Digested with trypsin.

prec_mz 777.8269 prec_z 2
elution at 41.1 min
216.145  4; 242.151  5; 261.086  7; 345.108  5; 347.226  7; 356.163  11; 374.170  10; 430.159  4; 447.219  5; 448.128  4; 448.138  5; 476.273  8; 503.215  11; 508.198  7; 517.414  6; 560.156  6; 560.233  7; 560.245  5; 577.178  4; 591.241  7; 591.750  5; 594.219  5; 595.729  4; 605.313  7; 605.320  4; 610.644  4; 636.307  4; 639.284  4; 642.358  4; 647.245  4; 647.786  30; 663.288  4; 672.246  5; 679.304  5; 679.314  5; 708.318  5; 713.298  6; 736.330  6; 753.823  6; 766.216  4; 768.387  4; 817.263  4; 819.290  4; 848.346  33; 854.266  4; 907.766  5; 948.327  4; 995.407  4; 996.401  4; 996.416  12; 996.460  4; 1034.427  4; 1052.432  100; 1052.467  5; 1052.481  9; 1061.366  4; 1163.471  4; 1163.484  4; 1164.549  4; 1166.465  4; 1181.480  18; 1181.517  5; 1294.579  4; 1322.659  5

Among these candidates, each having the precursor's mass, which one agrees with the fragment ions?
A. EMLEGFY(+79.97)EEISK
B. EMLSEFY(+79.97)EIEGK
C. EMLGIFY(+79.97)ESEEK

Answer: A (EMLEGFY(+79.97)EEISK). Matches among the b and y ions: 15 for A, 7 for B and 7 for C.

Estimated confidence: 99%
Peak labels: 261.086 [b2] | 347.226 [y3] | 356.163 [b3-H2O] | 374.170 [b3] | 448.128 [internal-GFY(+79.97)] | 476.273 [y4] | 503.215 [b4] | 560.233 [b5] | 591.241 [y9 2+] | 605.313 [y5] | 647.786 [y10 2+] | 713.298 [y11 2+] | 848.346 [y6] | 995.407 [y7] | 1034.427 [y8-H2O] | 1052.432 [y8] | 1061.366 [b8-H2O] | 1163.471 [y9-H2O] | 1181.480 [y9] | 1294.579 [y10]